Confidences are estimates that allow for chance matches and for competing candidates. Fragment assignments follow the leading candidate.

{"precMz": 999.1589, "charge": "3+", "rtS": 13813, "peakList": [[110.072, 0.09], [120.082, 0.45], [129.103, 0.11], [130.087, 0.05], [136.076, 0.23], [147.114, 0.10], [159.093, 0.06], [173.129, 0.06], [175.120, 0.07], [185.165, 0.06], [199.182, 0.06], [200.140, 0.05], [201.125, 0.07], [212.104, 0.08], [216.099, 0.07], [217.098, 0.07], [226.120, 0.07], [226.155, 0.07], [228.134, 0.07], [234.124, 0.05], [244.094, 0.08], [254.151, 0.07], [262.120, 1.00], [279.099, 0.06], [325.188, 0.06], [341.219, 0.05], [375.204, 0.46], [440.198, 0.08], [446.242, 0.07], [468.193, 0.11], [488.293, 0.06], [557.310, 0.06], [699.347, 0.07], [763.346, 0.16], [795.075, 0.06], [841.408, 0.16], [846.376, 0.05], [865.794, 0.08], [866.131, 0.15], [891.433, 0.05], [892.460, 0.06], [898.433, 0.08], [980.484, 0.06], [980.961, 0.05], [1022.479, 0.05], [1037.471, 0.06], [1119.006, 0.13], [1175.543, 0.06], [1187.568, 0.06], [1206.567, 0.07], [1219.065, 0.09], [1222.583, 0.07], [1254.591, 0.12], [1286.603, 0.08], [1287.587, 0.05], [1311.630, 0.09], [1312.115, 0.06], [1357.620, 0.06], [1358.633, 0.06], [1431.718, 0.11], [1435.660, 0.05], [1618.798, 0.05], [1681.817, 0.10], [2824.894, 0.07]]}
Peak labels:
* 147.11 = y1 +K
* 763.35 = y6
* 891.43 = y7 +K
* 1022.48 = y8 +M
* 1286.60 = y10 +TY
* 1357.62 = y11 +A
* 1681.82 = y14 +PNL
* 841.41 = y14^2+
* 898.43 = y15^2+ +N
* 1037.47 = y17^2+ +DY
* 1119.01 = y18^2+ +Y
* 1175.54 = y19^2+ +L
* 1219.07 = y20^2+ +S
* 1254.59 = y21^2+ +A
* 262.12 = b2 +FN
* 375.20 = b3 +I
* 488.29 = b4 +I
* 129.10 = y1-H2O
* 130.09 = y1-NH3
* 699.35 = y6-CH4SO
* 1222.58 = y21-CH4SO^2+
* 234.12 = a2
* 173.13 = int SL-CO
* 200.14 = int NI-CO
* 201.13 = int SL
* 212.10 = int NP
* 226.16 = int KP
* 228.13 = int NI
* 279.10 = int YD
* 325.19 = int PNL
* 341.22 = int NII
* 120.08 = immonium F
* 136.08 = immonium Y
* 159.09 = immonium W
* 1358.63 = y11 13C
Top hit: FNIIASLYDYNPNLATYMKPEM[Oxidation]WGK (prob. 99%)
Modified residues: oxidation on M22 | Calculated mass: 2994.4296 Da | Precursor mass error: +8.4 ppm | Explained intensity: 69%

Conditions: Species of origin: Homo sapiens. Experimental condition: material: cell line; clinical group: cervical cancer; strain: ME180C13. The proteins were cleaved with trypsin. Dissociation method: HCD.